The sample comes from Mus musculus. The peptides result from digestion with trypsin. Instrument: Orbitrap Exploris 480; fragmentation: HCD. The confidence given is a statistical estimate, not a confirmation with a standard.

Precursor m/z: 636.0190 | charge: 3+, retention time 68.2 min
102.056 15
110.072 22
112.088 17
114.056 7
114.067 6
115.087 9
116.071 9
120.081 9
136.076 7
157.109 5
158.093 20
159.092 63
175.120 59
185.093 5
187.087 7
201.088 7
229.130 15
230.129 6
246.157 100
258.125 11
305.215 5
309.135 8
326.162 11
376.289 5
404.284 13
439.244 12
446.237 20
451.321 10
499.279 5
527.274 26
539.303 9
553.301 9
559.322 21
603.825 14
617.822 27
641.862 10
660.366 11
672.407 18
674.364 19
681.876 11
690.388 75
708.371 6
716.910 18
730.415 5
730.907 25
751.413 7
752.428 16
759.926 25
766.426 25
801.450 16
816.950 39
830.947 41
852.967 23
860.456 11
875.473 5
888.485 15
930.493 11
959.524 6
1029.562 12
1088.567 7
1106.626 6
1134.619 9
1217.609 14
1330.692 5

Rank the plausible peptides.
- (+42.01)-AAWRPPRVEELLAEAR | 0.99

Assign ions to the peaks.
102.056 Imm-E; 112.088 Imm-R-NH3; 114.056 b1; 157.109 y1-H2O; 158.093 y1-NH3; 159.092 Imm-W; 175.120 y1; 185.093 b2; 201.088 internal AE; 229.130 y2-NH3; 230.129 internal AW-CO; 246.157 y2; 258.125 internal AW; 439.244 b7^2; 446.237 y4; 499.279 a4; 527.274 b4; 553.301 b9^2; 559.322 y5; 617.822 b10^2; 641.862 y11^2; 672.407 y6; 674.364 b11^2; 681.876 y12-NH3^2; 690.388 y12^2; 708.371 internal PPRVEE; 730.907 b12^2; 759.926 y13-NH3^2; 766.426 b13^2; 801.450 y7; 830.947 b14^2; 852.967 y14-NH3^2; 860.456 b7-NH3; 888.485 y15-NH3^2; 930.493 y8; 959.524 b8-NH3; 1029.562 y9; 1088.567 b9-NH3; 1217.609 b10-NH3; 1330.692 b11-NH3

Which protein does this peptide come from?
Galactokinase (Galk1, Q9R0N0), residues 2 to 17.

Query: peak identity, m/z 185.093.
At m/z 185.093 the ion is b2, which denotes the first 2 residues (AA), charge 1+.

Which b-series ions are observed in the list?
b1, b2, b4, b7, b9, b10, b11, b12, b13 and b14.